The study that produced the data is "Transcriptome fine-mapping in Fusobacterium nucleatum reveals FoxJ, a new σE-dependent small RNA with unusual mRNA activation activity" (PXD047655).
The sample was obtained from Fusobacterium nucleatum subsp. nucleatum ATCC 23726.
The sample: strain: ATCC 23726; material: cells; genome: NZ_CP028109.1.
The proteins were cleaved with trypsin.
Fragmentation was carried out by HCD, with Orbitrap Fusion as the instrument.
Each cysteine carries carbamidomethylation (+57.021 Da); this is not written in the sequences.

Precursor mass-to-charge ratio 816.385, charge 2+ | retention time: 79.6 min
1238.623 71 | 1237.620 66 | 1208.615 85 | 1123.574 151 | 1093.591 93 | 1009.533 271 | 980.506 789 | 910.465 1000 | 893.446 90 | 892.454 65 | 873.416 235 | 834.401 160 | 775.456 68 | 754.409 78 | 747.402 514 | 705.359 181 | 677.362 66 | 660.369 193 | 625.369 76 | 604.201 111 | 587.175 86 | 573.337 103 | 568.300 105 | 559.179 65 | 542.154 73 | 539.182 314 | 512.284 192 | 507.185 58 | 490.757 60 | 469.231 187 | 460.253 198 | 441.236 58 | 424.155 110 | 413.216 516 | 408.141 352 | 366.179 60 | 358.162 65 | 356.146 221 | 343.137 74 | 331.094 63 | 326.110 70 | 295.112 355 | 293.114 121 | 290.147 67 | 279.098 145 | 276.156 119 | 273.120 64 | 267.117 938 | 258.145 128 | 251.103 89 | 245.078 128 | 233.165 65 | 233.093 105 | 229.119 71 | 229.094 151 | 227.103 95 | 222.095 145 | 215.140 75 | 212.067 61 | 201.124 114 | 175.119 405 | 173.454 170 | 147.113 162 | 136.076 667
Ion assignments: 136.076 imm Y, 147.113 y1, 258.145 y2-H2O, 267.117 a2, 276.156 y2, 295.112 b2, 356.146 int PEE, 358.162 int EDI, 366.179 int VHE, 408.141 int YED, 413.216 y3, 424.155 b3, 469.231 int IPEE, 490.757 y8²⁺, 512.284 y4, 539.182 b4, 568.300 int PEEIV, 625.369 y5, 705.359 int PEEIVH, 754.409 y6, 980.506 y8, 1093.591 y9, 1208.615 y10
Hits:
- MYEDIPEEIVHEK (0.99)
Mods: none | Share of listed intensity explained: 49% | Bonds covered: 10 of 12 | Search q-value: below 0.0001 | Species: Fusobacterium nucleatum | Measured neutral mass: 1630.755 Da | Order not fixed by the main ion series: M1-Y2, P6-E7
Probable co-eluting peptide: YDNNNVYSSLGLDR, charge 2, m/z 815.38; its peaks: 175.119 y1, 279.098 b2, 290.147 y2, 460.253 y4, 507.185 b4, 573.337 y5, 660.369 y6, 747.402 y7, 910.465 y8, 1009.533 y9, 1123.574 y10, 1237.620 y11